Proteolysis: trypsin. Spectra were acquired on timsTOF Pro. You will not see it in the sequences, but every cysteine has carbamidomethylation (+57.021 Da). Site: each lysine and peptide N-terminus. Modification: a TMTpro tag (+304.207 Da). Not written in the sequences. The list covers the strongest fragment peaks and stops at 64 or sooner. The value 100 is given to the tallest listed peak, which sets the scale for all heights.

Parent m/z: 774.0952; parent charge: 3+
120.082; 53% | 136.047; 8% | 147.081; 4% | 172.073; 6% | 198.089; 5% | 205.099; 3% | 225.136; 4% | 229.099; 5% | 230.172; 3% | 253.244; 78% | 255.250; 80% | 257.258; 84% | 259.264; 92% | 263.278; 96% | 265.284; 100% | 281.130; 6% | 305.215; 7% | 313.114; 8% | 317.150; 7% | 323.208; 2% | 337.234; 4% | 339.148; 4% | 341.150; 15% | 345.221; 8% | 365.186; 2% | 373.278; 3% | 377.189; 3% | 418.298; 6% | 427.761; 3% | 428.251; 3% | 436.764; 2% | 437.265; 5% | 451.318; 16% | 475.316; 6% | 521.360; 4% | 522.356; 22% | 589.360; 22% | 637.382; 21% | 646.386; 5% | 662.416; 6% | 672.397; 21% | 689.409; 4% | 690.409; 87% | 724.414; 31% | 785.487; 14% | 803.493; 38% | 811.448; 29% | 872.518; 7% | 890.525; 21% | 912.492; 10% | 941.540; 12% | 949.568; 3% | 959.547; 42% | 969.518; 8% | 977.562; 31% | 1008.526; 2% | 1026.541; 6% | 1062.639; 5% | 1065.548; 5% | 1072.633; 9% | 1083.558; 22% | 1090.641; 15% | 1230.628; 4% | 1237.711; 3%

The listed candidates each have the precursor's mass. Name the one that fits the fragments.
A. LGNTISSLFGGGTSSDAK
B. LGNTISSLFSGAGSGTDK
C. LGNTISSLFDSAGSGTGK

The answer is LGNTISSLFGGGTSSDAK, option A.

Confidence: 0.99
Labelled peaks: 690.41 (b4); 120.08 (imm(F)); 959.55 (b7-H2O); 803.49 (b5); 977.56 (b7); 724.41 (y4); 811.45 (y5); 1083.56 (y9); 589.36 (b3); 522.36 (y2); 637.38 (y3); 890.53 (b6); 672.40 (b4-H2O); 451.32 (y1); 1090.64 (b8); 785.49 (b5-H2O); 912.49 (y6); 1072.63 (b8-H2O); 969.52 (y7); 305.22 (cleaved tag); 872.52 (b6-H2O); 475.32 (b2); 662.42 (a4); 1026.54 (y8); 418.30 (b1); 172.07 (internal GN); 1065.55 (y9-H2O); 1062.64 (a8); 1230.63 (y10); 949.57 (a7); 1237.71 (b9); 1008.53 (y8-H2O)